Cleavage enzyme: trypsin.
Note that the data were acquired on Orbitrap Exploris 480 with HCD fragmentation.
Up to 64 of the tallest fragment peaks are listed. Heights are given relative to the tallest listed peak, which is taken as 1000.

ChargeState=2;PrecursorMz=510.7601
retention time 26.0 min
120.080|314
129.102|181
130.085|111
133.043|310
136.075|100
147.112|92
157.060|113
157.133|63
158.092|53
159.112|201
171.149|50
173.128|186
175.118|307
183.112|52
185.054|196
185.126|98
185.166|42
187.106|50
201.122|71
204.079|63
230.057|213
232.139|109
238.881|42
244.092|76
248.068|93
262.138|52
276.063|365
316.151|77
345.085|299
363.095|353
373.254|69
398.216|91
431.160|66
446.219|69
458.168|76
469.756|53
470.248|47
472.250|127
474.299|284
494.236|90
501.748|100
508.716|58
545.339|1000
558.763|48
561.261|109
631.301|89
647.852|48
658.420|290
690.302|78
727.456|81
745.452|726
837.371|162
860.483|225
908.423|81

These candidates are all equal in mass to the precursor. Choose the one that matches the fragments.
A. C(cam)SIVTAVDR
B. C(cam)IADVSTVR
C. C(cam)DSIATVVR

C fits best. How many b and y ions match? 4 for A, 2 for B and 9 for C.

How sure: 99%
Fragment assignments:
ion	m/z
y(1)	175.118
y(3)	373.254
y(4)	474.299
y(5)	545.339
y(6)	658.420
y(7)	745.452
y(8)	860.483
b(2)	276.063
b(3)	363.095
y(1)-NH3	158.092
b(3)-H2O	345.085
b(4)-H2O	458.168
a(1)	133.043
a(2)	248.068
precursor-H2O++	501.748
internal-IA-CO	157.133
internal-SI-CO	173.128
internal-SI-H2O	183.112
internal-IA	185.126
internal-SI	201.122
internal-DSI	316.151